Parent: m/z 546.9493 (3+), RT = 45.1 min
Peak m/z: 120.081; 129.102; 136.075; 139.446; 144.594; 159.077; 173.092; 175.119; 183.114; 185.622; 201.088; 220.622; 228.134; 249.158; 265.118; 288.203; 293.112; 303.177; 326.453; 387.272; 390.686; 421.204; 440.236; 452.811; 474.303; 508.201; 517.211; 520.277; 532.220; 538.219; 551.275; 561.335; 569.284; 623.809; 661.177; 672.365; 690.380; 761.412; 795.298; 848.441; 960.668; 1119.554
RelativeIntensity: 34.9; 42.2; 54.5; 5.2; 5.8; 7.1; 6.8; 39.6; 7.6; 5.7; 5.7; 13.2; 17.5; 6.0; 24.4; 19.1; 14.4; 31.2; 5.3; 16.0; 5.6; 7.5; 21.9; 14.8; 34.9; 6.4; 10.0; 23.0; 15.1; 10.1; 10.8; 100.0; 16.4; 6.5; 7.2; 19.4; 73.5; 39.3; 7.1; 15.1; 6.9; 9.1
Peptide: YEKVPSSSAESSVIR 99%
Modifications: none
Elemental formula: C70H115N19O26
Monoisotopic mass: 1637.8261 Da
Explained intensity: 63%
Backbone bonds with an ion: 11 of 14
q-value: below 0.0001
Protein's organism: Bacillus atrophaeus
Observed mass: 1637.826 Da
Order not shown by the fragments: Y1-E2, P5-S7
Ion assignments: y1 at 175.119, y2 at 288.203, y3 at 387.272, y4 at 474.303, y5 at 561.335, y6 at 690.380, y7 at 761.412, y8 at 848.441, y11 at 1119.554, b2 at 293.112, b3 at 421.204, b4 at 520.277, y6-H2O at 672.365, y11-H2O++ at 551.275, a2 at 265.118, int(SA) at 159.077, int(AE-CO) at 173.092, int(AE) at 201.088, Imm-Y at 136.075

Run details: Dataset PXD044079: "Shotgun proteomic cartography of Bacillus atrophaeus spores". Species: Bacillus atrophaeus ATCC 9372. Sample details: strain: ATCC 9372; material: spores; extract: SDS-PAGE single band, trypsin digest. enzyme=trypsin. Tandem mass spectra were obtained on Q Exactive HF.